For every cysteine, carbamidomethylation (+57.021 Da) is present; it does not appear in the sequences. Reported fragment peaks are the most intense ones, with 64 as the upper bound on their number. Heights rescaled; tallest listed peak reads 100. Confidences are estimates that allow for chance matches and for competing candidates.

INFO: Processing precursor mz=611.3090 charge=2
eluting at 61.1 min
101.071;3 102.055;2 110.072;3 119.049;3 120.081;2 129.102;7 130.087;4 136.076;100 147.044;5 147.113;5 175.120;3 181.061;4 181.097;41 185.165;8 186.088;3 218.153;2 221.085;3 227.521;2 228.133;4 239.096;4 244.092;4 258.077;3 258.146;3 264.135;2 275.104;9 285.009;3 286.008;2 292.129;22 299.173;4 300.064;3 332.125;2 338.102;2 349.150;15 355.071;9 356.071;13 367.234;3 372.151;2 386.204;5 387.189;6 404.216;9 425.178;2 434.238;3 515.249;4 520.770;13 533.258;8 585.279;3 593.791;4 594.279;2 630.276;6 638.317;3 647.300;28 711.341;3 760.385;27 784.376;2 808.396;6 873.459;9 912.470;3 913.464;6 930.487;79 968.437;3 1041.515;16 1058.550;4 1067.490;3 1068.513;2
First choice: YQGLINEQEK
Estimated confidence: secure, 99%
Alternatives: none
Chemical formula: C53H84N14O19
Calculated monoisotopic mass: 1220.6037 Da
Intensity explained: 70%
Bond coverage: 8 of 9
Taxon: Saccharomyces cerevisiae
Observed mass: 1220.603 Da
Order taken from the database: Q8-E9
Peak labels:
- 101.071: Q immonium
- 102.055: E immonium
- 129.102: y1-H2O
- 130.087: y1-NH3
- 136.076: Y immonium
- 147.113: y1
- 186.088: internal QG
- 228.133: internal IN
- 244.092: internal NE
- 258.146: y2-H2O
- 264.135: a2
- 275.104: b2-NH3
- 292.129: b2
- 299.173: internal QGL
- 332.125: b3-NH3
- 349.150: b3
- 372.151: internal NEQ
- 386.204: y3-H2O
- 387.189: y3-NH3
- 404.216: y3
- 515.249: y4-H2O
- 520.770: y9-H2O++
- 533.258: y4
- 630.276: y5-NH3
- 647.300: y5
- 760.385: y6
- 913.464: y8-NH3
- 930.487: y8
- 1041.515: y9-NH3
- 1058.550: y9

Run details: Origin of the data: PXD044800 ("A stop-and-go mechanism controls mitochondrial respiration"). The sample material stems from Saccharomyces cerevisiae. The study asks how assembly of respiratory complex IV and ATP synthase (complex V) is coordinated in yeast mitochondria, identifying the protein Mra1 as a brake on complex IV assembly. Mitochondria from wild-type and knockout yeast were analysed by complexome profiling (blue-native gel slices) and by differential label-free proteomics of triplicate mitochondrial preparations. Sample details: material: mitochondria. Enzymatic digestion was performed using trypsin. Mass spectrometer used: Orbitrap Exploris 480.